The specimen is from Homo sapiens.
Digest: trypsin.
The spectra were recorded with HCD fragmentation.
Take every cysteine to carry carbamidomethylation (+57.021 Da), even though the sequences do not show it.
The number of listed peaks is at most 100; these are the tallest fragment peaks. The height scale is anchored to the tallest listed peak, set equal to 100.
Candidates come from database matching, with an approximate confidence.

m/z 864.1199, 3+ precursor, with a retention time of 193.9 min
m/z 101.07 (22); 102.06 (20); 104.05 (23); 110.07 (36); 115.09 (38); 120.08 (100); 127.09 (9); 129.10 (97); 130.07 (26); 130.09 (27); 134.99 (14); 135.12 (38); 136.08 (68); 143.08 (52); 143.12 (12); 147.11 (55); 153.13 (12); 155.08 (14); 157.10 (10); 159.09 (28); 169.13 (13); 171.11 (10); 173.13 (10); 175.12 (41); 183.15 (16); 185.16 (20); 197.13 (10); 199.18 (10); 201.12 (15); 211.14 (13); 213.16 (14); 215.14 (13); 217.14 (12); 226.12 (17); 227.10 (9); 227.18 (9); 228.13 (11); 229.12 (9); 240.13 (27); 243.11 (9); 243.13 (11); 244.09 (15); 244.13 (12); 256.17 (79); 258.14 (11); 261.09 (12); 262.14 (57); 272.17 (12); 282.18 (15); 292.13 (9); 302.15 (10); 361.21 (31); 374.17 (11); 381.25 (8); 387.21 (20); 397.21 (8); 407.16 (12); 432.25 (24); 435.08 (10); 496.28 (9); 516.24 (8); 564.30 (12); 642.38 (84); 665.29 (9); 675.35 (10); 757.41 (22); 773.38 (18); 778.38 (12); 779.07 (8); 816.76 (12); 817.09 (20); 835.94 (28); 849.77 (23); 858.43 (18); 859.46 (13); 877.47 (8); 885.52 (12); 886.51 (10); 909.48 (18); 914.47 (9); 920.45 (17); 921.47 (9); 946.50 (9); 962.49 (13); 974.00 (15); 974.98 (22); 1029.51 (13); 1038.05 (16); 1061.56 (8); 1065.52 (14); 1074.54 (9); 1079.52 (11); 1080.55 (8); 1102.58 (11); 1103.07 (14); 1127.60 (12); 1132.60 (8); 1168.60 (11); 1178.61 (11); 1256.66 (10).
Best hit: (carb)-VLMEKEFPGFLENQKDPLAVDK
Match confidence: 0.90
Close rivals: none close
PTMs: carbamylation on the N-terminus; Theoretical neutral mass: 2589.3149 Da; Precursor mass error: +8.9 ppm; Explained intensity: 64%; Bonds covered: 17 of 21; Precursor neutral mass: 2589.338 Da; Order not fixed by the main ion series: P8-G9, F10-L11, N13-Q14, P17-L18
Peaks accounted for: y1 147.11, y2 262.14, y3 361.21, y4 432.25, y6 642.38, y7 757.41, y8 885.52, y10 1127.60, y10^2 564.30, y11 1256.66, y15^2 835.94, y16^2 909.48, y17^2 974.00, y18^2 1038.05, y19^2 1102.58, y21^3 816.76, b1 143.08, b2 256.17, b3 387.21, b4 516.24, b6 773.38, b7 920.45, b9 1074.54, b16^2 974.98, y1-H2O 129.10, y1-NH3 130.09, y2-H2O 244.13, a1 115.09, p-NH3^3 858.43, int. PG-CO 127.09, int. AV-CO 143.12, int. PG 155.08, int. AV 171.11, int. PL-CO 183.15, int. PL 211.14, int. LE-CO 215.14, int. EK-H2O 240.13, int. NQ 243.11, int. LE 243.13, int. EN 244.09, int. EK 258.14, int. ME 261.09, int. PLA 282.18, int. FPG 302.15, int. EFP 374.17, int. PLAV 381.25, int. DPLA 397.21, int. PLAVD 496.28, Q immonium 101.07, E immonium 102.06, M immonium 104.05, F immonium 120.08, y21^3 iso1 817.09